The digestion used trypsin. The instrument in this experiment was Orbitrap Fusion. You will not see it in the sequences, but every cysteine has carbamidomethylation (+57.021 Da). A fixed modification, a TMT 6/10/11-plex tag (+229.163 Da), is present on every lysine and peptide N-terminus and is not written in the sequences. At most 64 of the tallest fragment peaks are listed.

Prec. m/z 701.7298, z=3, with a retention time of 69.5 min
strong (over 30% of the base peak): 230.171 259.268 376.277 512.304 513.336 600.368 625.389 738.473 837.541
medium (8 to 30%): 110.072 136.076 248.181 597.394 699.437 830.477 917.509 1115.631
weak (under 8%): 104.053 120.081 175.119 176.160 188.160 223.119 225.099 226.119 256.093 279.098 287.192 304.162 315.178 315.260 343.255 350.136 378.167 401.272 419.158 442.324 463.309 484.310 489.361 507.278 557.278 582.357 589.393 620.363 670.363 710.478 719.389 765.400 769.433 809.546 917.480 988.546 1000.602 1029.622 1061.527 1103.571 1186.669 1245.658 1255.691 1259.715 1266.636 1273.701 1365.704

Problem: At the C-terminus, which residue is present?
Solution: The residue is lysine (K).

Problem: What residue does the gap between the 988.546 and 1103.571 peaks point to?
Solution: The gap equals 115.025 and corresponds to aspartate (D), which has a residue mass of 115.027.

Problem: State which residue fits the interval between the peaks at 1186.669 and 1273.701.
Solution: Here the gap is 87.032, a match for serine (S) with its residue mass of 87.032.

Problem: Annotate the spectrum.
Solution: 625.389 b(4), 738.473 b(5), 600.368 y(3), 837.541 b(6), 376.277 y(1), 230.171 cleaved tag, 512.304 b(3), 513.336 y(2), 136.076 imm. Y, 699.437 y(4), 597.394 a(4), 1115.631 b(8), 110.072 imm. H, 917.509 y(6), 830.477 y(5), 988.546 y(7), 1103.571 y(8), 710.478 a(5), 1255.691 b(10)-H2O, 279.098 internal YD, 1273.701 b(10), 1000.602 b(7), 378.167 internal VYD, 1266.636 y(9), 287.192 b(1), 1186.669 b(9), 484.310 a(3), 104.053 imm. M, 582.357 y(3)-H2O, 809.546 a(6), 225.099 internal SH, 226.119 internal PQ, 1365.704 y(10), 350.136 internal YDA

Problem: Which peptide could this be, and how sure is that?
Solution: GPQIIVYDASMVSHK - very strong

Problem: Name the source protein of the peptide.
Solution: Putative aminopeptidase YsdC (ysdC, P94521), residues 259 to 273.

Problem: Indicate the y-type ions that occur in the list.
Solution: y1, y2, y3, y4, y5, y6, y7, y8, y9 and y10.

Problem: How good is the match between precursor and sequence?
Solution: The m/z should be 701.7273 in theory, so the error is +3.6 ppm.